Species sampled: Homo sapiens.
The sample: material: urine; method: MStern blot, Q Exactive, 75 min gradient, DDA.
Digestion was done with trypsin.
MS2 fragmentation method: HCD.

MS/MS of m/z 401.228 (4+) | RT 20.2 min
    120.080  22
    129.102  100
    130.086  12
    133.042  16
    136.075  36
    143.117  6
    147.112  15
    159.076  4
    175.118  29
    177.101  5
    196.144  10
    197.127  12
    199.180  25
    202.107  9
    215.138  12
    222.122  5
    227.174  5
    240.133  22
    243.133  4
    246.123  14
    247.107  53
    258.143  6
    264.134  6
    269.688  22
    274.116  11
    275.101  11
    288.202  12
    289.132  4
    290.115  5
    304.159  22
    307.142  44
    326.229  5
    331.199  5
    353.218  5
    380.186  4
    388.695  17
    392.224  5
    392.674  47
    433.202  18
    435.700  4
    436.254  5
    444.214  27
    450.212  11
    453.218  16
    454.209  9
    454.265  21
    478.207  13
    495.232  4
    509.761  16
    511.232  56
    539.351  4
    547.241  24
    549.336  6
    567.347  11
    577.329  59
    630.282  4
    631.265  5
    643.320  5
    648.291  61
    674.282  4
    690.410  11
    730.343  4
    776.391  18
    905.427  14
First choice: QIKTLIEKTNEER 99%
Calculated mass: 1600.8784 Da
Explained intensity: 29%
Cleavages seen: 8 of 12
Measured neutral mass: 1600.883 Da
Order not shown by the fragments: Q1-L5
Fragment annotation:
    120.080  22 none
    129.102  100 none
    130.086  12 none
    133.042  16 none
    136.075  36 none
    143.117  6 none
    147.112  15 none
    159.076  4 none
    175.118  29 y1
    177.101  5 none
    196.144  10 none
    197.127  12 none
    199.180  25 none
    202.107  9 none
    215.138  12 none
    222.122  5 none
    227.174  5 none
    240.133  22 none
    243.133  4 none
    246.123  14 none
    247.107  53 none
    258.143  6 none
    264.134  6 none
    269.688  22 none
    274.116  11 none
    275.101  11 none
    288.202  12 none
    289.132  4 none
    290.115  5 none
    304.159  22 y2
    307.142  44 none
    326.229  5 none
    331.199  5 none
    353.218  5 b3-NH3
    380.186  4 y6-NH3++
    388.695  17 y6++
    392.224  5 none
    392.674  47 none
    433.202  18 y3
    435.700  4 none
    436.254  5 none
    444.214  27 y7-H2O++
    450.212  11 none
    453.218  16 y7++
    454.209  9 none
    454.265  21 b4-NH3
    478.207  13 none
    495.232  4 none
    509.761  16 y8++
    511.232  56 none
    539.351  4 none
    547.241  24 y4
    549.336  6 none
    567.347  11 b5-NH3
    577.329  59 none
    630.282  4 y5-H2O
    631.265  5 y5-NH3
    643.320  5 none
    648.291  61 y5
    674.282  4 none
    690.410  11 none
    730.343  4 none
    776.391  18 y6
    905.427  14 y7